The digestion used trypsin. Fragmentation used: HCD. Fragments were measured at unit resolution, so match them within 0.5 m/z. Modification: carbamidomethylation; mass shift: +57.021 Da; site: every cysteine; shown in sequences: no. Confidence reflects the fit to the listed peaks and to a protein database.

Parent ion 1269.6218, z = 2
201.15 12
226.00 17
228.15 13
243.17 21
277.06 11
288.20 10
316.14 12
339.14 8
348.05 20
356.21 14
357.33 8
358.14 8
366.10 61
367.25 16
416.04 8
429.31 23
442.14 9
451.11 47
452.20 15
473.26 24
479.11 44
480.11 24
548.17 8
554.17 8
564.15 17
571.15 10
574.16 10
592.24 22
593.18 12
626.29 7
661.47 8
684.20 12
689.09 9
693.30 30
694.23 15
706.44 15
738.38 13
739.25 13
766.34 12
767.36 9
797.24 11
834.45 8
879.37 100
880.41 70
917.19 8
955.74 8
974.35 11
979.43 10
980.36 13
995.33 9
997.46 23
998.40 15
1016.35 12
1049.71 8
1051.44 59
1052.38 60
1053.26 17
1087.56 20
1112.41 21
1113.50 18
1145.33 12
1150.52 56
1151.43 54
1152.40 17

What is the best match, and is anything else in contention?
YSDILNKYDYIVGDWGYGQLR (firm)

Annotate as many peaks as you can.
- y2, 288.20
- b3-H2O, 348.05
- b3, 366.10
- b3 isotope, 367.25
- a4, 451.11
- y4, 473.26
- b4, 479.11
- a5, 564.15
- b5-H2O, 574.16
- b5, 592.24
- y6, 693.30
- y6 isotope, 694.23
- b7, 834.45
- y7, 879.37
- y7 isotope, 880.41
- b8-H2O, 979.43
- b8-NH3, 980.36
- b8, 997.46
- b8 isotope, 998.40
- y9, 1051.44
- b9, 1112.41
- b9 isotope, 1113.50
- y10, 1150.52

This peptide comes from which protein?
Putative antitoxin YutD (yutD, O32127), residues 28 to 48.

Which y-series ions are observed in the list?
y2, y4, y6, y7, y9 and y10.